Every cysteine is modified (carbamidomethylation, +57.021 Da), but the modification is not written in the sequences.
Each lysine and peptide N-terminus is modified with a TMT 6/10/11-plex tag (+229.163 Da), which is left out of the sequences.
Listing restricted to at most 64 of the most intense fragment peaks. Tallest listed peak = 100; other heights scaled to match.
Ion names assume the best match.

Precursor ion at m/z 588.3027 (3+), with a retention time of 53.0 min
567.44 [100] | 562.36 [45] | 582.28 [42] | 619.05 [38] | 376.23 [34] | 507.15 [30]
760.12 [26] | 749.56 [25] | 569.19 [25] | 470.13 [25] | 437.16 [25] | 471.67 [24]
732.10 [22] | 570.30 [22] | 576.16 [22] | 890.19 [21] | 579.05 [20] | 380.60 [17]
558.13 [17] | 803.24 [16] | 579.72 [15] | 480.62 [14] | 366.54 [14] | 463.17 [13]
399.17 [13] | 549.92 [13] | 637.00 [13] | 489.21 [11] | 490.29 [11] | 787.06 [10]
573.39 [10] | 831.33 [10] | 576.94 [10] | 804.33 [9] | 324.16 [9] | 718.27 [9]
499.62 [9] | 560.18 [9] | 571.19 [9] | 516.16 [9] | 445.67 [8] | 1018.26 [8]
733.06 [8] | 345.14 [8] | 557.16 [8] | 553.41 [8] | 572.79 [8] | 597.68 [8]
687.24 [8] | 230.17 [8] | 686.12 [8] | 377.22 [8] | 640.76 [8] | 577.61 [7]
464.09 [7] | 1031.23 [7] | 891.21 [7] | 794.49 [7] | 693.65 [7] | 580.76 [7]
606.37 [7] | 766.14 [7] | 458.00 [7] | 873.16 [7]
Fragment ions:
399.17: y3+ +SHR
470.13: y4+ +A
569.19: y5+ +V
732.10: y6+ +Y
366.54: y6++
803.24: y7+ +A
890.19: y8+ +S
445.67: y8++
687.24: y12++
760.12: b4+
873.16: b5+ +L
480.62: b6++ +S
1031.23: b7+ +A
516.16: b7++
597.68: b8++ +Y
471.67: b6-H2O++
507.15: b7-H2O++
619.05: a3+
549.92: b2+ or y10-H2O++
582.28: p-H2O+++
733.06: y6+ M+1
804.33: y7+ M+1
891.21: y8+ M+1
Leading candidate: CCPLLSAYVASHR
How sure: 0.99
PTMs: only the fixed ones; Molecular formula: C73[13C]4H124N21[15N]O21S2; Precursor error: +0.3 ppm; Matched intensity: 40%; Order not fixed by the main ion series: C2-L4, S11-R13

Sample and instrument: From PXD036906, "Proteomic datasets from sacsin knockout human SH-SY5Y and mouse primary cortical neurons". In terms of species, the sample is from Mus musculus. Cleavage enzyme: trypsin. Ion dissociation was performed by CID. MS2 resolution: low (0.5 m/z tolerance).